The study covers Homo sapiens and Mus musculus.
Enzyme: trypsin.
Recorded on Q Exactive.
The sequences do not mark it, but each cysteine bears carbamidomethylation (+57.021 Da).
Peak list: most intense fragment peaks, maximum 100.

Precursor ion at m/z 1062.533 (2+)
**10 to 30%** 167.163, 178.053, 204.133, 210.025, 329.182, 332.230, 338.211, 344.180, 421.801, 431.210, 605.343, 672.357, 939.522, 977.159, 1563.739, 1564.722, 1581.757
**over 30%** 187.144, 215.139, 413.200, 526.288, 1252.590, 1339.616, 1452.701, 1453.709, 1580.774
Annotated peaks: 204.133 -> y(2), 332.230 -> y(3), 605.343 -> y(5), 1252.590 -> y(10), 1339.616 -> y(11), 1452.701 -> y(12), 1580.774 -> y(13), 215.139 -> b(2), 344.180 -> b(3), 431.210 -> b(4), 672.357 -> b(6), 1563.739 -> y(13)-NH3, 413.200 -> b(4)-H2O, 526.288 -> b(5)-H2O, 187.144 -> a(2), 329.182 -> internal-SIQ, 1453.709 -> y(12)+i
Rank 1: TIESIQLSPEEYECLKGK
Conf.: 0.99
Mods: only the fixed ones | Cleavages seen: 10 of 17 | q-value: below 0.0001 | Neutral mass: 2123.051 Da | Order not fixed by the main ion series: T1-I2, P9-E13, C14-L15, G17-K18